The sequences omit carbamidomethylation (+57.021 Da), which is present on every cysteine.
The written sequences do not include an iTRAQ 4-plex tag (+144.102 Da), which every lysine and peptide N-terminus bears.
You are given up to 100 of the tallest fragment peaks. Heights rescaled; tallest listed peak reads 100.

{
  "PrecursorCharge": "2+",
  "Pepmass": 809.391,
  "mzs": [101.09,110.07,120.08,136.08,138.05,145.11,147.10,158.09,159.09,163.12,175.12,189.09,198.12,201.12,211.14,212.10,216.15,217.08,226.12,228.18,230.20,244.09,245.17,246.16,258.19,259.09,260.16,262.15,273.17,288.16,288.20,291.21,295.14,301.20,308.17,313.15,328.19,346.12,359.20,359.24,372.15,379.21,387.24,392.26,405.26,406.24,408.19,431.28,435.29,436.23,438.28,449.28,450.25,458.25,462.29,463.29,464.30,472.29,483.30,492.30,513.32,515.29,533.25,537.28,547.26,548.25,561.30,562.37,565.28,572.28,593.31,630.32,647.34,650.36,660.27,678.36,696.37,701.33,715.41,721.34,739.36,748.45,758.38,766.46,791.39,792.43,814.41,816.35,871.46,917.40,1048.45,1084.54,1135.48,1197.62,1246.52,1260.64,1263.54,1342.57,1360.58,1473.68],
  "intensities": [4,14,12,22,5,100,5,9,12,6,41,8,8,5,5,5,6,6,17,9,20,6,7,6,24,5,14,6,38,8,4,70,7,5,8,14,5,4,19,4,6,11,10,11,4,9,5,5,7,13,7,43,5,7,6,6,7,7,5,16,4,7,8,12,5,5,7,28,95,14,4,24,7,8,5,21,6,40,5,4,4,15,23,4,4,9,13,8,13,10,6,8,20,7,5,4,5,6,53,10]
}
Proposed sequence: IPQSMTDEFYSR
Estimated probability: 99%
PTMs: only the fixed ones
Protein match: V-type proton ATPase subunit B, kidney isoform (Atp6v1b1, Q91YH6)
Protein positions: 489-500
Protein's organism: Mus musculus
Neutral mass: 1616.767 Da
What each peak is:
mz,ion
120.08,Imm-F
136.08,Imm-Y
145.11,intact tag
158.09,y1-17
175.12,y1
230.20,a1
258.19,b1
262.15,y2
295.14,PQS-18 internal
313.15,PQS internal
346.12,TDE internal
408.19,y3-17
483.30,b3
572.28,y4
660.27,PQSMTD internal
701.33,y5
816.35,y6
917.40,y7
1048.45,y8
1135.48,y9
1263.54,y10
1342.57,y11-18
1360.58,y11

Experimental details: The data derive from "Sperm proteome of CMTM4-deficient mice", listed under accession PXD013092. Sample: Mus musculus. Recorded for this sample: material: sperm; itraq mix: Cmtm4 knockout and wild type. Proteins were digested with trypsin. Tandem mass spectra were obtained on Q Exactive.